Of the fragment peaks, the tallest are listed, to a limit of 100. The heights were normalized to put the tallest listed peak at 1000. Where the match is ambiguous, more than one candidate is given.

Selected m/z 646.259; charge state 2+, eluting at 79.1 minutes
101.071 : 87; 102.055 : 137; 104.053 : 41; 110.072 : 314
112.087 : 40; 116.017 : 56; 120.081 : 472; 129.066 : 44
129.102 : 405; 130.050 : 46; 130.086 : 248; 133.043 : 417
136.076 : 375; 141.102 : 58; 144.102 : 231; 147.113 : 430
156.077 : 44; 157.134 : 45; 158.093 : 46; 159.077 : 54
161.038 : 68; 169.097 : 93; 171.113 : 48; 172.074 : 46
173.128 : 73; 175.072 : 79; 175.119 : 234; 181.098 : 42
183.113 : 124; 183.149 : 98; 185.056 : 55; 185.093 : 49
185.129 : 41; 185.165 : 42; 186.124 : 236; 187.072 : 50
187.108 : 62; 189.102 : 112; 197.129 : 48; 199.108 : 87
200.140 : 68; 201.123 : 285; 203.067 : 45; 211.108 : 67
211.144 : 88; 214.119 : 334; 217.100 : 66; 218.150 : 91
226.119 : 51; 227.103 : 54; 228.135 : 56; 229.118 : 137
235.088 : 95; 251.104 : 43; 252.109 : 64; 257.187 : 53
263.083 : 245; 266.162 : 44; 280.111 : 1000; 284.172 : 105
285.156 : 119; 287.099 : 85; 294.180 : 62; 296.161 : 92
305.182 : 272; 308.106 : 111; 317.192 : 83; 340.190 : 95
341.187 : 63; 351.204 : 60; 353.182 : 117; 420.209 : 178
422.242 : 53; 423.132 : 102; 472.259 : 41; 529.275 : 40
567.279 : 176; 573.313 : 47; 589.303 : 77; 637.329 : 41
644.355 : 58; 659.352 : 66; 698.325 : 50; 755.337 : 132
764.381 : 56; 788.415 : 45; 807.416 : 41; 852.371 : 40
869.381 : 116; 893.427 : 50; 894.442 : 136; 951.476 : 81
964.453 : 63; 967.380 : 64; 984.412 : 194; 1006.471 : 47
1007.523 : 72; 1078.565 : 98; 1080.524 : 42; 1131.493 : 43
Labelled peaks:
m/z 147.113: y1 +K
m/z 218.150: y2 +A
m/z 305.182: y3 +S
m/z 420.209: y4 +D
m/z 567.279: y5 +F
m/z 698.325: y6 +M
m/z 755.337: y7 +G
m/z 869.381: y8 +N
m/z 984.412: y9 +D
m/z 308.106: b2 +C[Carbamidomethyl]F
m/z 423.132: b3 +D
m/z 129.102: y1-18
m/z 130.086: y1-17
m/z 200.140: y2-18
m/z 201.123: y2-17
m/z 967.380: y9-17
m/z 133.043: a1
m/z 280.111: a2
m/z 287.099: internal DNG
m/z 104.053: Imm-M
m/z 120.081: Imm-F
Likeliest peptide: C[Carbamidomethyl]FDNGMFDSAK (0.99)
Formula: C54H78N14O19S2 | Calculated mass: 1290.5009 Da | Bonds covered: 9 of 10 | Source protein: Probable clathrin heavy chain 1 (chc-1, P34574) | Taxon: Caenorhabditis elegans | Neutral mass: 1290.503 Da | Residues whose order the peaks leave open: C1-F2

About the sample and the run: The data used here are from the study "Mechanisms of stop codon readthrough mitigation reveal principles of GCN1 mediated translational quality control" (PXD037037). Species listed for the study: Caenorhabditis elegans and Homo sapiens. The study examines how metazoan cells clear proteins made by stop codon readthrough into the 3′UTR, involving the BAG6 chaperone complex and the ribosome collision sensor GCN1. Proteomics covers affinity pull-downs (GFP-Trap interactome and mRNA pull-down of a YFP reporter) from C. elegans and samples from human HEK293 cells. The digesting enzyme was trypsin. Peptides were fragmented with HCD and the spectra were recorded on Q Exactive HF.